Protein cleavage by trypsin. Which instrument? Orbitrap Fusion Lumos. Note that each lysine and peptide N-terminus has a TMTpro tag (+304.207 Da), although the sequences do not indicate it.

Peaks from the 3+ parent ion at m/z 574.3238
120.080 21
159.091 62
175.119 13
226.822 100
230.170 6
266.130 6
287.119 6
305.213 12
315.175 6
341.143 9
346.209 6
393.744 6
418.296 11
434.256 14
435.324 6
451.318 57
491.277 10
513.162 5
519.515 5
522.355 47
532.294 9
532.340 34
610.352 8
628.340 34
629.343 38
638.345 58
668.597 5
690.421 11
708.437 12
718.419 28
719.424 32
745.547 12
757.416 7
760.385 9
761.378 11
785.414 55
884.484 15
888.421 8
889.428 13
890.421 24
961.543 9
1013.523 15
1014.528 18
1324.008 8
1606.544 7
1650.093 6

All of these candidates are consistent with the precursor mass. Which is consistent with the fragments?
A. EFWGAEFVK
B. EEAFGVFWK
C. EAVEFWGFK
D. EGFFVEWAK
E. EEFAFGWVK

EGFFVEWAK, choice D. Matching b and y ions: 2 for A, 2 for B, 2 for C, 9 for D and 2 for E.

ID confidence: 99%
Fragment ions:
- y1, 451.318
- y2, 522.355
- y3, 708.437
- b1, 434.256
- b2, 491.277
- b3, 638.345
- b4, 785.414
- b5, 884.484
- b6, 1013.523
- y3-H2O, 690.421
- y3-NH3(2+), 346.209
- a3, 610.352
- a4, 757.416
- imm(F), 120.080
- imm(W), 159.091
- intact tag, 305.213
- b6 13C, 1014.528